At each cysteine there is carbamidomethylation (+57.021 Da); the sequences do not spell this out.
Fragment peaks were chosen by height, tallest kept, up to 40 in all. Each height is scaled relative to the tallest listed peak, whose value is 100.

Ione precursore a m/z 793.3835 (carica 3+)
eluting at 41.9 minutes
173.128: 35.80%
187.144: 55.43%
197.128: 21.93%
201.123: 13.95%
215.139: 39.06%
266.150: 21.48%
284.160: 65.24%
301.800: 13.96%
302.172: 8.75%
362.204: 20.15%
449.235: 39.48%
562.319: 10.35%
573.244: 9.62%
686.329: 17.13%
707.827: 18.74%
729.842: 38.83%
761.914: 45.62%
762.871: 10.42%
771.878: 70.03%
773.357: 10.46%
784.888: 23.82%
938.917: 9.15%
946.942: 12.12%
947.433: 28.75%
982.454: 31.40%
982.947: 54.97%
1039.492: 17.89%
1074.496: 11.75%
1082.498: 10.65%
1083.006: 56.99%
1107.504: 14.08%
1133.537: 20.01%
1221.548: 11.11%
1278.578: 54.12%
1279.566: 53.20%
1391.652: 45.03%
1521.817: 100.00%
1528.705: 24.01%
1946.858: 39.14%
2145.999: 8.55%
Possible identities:
* LTSIASYNHLGNND(-18.01)GYNLSSQK (moderate)
Neutral mass: 2377.129 Da
Ion assignments:
SI-CO internal	173.128
a2	187.144
b2-H2O	197.128
SI internal	201.123
b2	215.139
b3-H2O	284.160
b3	302.172
y3	362.204
y4	449.235
y5	562.319
y18^2	982.454
y20^2	1082.498
y10	1107.504
y11	1221.548
y12	1278.578
y13	1391.652
y14	1528.705
y18-NH3	1946.858
y20-H2O	2145.999

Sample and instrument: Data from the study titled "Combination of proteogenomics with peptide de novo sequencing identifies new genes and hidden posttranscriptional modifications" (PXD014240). The sample under study is from Sordaria macrospora. Experimental condition: strain: R19027 (wild type); genotype: wild type; genome: PRJNA391581; material: mycelium; time: 7 days; medium: BMM liquid medium; method: trypsin digestion, pH 8. Peptides were generated by digestion with trypsin.